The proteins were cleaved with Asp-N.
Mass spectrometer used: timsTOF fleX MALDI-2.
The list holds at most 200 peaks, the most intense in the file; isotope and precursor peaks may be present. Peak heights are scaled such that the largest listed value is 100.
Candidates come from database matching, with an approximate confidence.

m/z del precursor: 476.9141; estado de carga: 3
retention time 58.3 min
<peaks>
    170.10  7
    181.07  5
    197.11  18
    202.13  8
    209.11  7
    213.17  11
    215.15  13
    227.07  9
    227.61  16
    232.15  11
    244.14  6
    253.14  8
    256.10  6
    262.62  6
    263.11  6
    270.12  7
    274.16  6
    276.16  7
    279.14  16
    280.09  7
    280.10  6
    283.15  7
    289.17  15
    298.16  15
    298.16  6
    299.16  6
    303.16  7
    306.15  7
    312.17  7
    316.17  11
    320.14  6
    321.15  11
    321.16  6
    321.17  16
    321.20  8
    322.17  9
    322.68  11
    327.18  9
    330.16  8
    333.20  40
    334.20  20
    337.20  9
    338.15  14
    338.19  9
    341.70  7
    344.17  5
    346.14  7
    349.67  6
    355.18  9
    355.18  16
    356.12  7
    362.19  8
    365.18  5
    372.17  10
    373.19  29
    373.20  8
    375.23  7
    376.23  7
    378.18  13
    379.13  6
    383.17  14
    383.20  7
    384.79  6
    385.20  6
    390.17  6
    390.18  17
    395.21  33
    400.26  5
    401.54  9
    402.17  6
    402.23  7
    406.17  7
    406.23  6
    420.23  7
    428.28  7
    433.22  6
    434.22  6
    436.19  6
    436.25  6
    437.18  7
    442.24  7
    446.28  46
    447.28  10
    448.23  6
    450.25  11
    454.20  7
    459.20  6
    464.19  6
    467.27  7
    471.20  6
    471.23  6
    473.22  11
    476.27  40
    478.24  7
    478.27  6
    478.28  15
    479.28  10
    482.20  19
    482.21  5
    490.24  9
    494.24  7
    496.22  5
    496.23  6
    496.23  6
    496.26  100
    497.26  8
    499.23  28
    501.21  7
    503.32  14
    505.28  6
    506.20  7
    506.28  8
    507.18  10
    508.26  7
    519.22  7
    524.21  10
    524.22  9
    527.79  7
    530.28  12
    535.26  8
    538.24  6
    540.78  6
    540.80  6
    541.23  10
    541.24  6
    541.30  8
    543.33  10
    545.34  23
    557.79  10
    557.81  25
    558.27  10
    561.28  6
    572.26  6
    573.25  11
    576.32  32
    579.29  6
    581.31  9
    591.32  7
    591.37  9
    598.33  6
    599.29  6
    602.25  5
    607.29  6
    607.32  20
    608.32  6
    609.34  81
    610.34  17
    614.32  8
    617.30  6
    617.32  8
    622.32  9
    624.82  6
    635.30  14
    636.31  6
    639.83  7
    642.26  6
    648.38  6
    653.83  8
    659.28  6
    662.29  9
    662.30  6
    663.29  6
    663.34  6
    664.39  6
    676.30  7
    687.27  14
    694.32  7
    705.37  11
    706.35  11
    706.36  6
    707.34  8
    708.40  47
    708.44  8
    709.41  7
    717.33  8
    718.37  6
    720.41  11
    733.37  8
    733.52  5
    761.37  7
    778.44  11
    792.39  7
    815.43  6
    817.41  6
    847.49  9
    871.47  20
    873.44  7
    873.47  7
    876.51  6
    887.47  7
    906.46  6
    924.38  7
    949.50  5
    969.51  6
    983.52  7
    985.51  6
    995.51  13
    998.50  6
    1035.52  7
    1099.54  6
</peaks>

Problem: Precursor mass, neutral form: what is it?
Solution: 1427.720 Da, which is the difference m/z − 1.00728 multiplied by 3.

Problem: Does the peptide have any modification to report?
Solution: The answer is no.

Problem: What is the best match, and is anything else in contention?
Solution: NAESRYVLTGRY
Est. probability: 0.99

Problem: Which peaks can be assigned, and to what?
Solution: y4 (496.26), y5 (609.34), y6 (708.40), y3 (395.21), y9++ (557.81), y7 (871.47), y5 iso1 (610.34), y3-NH3 (378.18), b5 (558.27), b5-NH3 (541.23), y10++ (622.32), y2 (338.19), y5-H2O (591.32), y4-H2O (478.24), y8-H2O++ (505.28), y7++ (436.25), y2-NH3 (321.16), p-NH3+++ (471.23), b4 (402.17)

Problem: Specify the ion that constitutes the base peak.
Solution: m/z: 496.26 | Ion: y4 | Description: the last 4 residues (TGRY), charge 1+

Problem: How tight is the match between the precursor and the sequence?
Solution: We calculate m/z 476.9125, so the error is +3.3 ppm.

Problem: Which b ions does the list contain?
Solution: b4 and b5.